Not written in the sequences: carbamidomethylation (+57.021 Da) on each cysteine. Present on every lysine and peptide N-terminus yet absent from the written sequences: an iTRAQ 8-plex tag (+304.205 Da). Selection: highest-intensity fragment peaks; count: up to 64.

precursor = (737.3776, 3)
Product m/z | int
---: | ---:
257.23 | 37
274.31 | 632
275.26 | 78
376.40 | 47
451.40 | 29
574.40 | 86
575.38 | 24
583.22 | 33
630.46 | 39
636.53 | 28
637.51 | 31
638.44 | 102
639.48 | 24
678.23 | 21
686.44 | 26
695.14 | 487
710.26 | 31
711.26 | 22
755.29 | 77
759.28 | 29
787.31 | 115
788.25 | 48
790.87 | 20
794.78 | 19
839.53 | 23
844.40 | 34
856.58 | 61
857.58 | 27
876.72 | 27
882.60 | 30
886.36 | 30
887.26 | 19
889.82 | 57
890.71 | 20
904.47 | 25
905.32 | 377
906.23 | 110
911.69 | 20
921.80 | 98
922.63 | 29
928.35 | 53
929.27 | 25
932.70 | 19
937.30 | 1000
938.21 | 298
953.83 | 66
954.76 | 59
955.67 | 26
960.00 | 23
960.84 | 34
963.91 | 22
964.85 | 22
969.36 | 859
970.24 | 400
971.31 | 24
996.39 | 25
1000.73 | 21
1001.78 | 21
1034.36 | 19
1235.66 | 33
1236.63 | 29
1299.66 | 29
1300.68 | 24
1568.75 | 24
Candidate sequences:
* AM[Oxidation]DNM[Oxidation]TVRVPEAVADVR 99%
Molecular formula: C84[13C]7H156N27[15N]O31S2; Precursor mass error: -1.3 ppm; Share of listed intensity explained: 32%; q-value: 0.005; Protein: Adrenodoxin, mitochondrial (Fdx1, P24483); Stretches of unproven order: M2-D3, N4-V9, P10-E11, A12-D15, V16-R17
Assigned peaks: 257.23 (y2-NH3), 274.31 (y2), 376.40 (b1), 630.46 (y6), 638.44 (b3), 639.48 (b3 M+1), 787.31 (y14^2), 839.53 (y8-NH3), 856.58 (y8), 857.58 (y8 M+1), 969.36 (b15^2)

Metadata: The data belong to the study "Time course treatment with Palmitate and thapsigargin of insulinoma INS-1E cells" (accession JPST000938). The sample was obtained from Rattus rattus. The sample: material: INS-1E insulinoma cells; strain: INS-1E. The digesting enzyme was trypsin. The peptide ions were fragmented by CID; the mass spectrometer was LTQ Orbitrap Velos. The fragment scans are low resolution (about ±0.5 m/z).